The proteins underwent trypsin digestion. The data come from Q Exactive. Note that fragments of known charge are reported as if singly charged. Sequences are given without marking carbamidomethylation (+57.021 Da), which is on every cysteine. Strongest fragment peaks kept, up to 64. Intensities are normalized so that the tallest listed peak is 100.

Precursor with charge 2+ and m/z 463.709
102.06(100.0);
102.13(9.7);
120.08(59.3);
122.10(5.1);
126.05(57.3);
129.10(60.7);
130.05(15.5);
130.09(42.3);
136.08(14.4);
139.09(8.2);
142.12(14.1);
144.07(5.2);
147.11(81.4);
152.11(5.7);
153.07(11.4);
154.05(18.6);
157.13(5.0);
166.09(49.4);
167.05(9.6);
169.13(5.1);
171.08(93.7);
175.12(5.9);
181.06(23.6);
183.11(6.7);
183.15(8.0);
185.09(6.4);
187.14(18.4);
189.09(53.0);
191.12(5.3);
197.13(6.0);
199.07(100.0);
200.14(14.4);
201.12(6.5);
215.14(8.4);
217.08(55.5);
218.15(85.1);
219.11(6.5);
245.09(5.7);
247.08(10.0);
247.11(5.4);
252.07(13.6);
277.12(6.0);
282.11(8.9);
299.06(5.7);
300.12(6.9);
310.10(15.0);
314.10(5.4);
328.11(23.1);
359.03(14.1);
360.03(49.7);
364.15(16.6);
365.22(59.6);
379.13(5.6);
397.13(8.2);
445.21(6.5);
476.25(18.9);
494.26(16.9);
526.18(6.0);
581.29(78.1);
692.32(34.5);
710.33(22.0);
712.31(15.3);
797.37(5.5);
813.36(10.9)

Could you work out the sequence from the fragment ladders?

The uncharged mass of the precursor at m/z 463.709 (2+) is 925.403 Da.

y series, read from the C-terminus, starting from water plus a proton (19.018):
y1 147.11: +128.09 = K
y2 218.15: +71.04 = A
y3 365.22: +147.07 = F
y4 494.26: +129.04 = E
y5 581.29: +87.03 = S
y6 710.33: +129.04 = E
y7 797.37: +87.04 = S
Between the last y ion and the whole peptide (MH+): 129.04 = E

The spectrum matches ESESEFAK, whose calculated mass is 925.403 Da.

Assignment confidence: confident, 99%
Assigned peaks:
a1: 102.06
F immonium: 120.08
y1-H2O: 129.10
y1-NH3: 130.09
y1: 147.11
a2: 189.09
internal FA-CO: 191.12
b2-H2O: 199.07
y2-H2O: 200.14
y2-NH3: 201.12
b2: 217.08
y2: 218.15
internal FA: 219.11
internal EF: 277.12
b3-H2O: 328.11
internal SEF: 364.15
y3: 365.22
y4-H2O: 476.25
y4: 494.26
y5: 581.29
y6-H2O: 692.32
y6: 710.33
y7: 797.37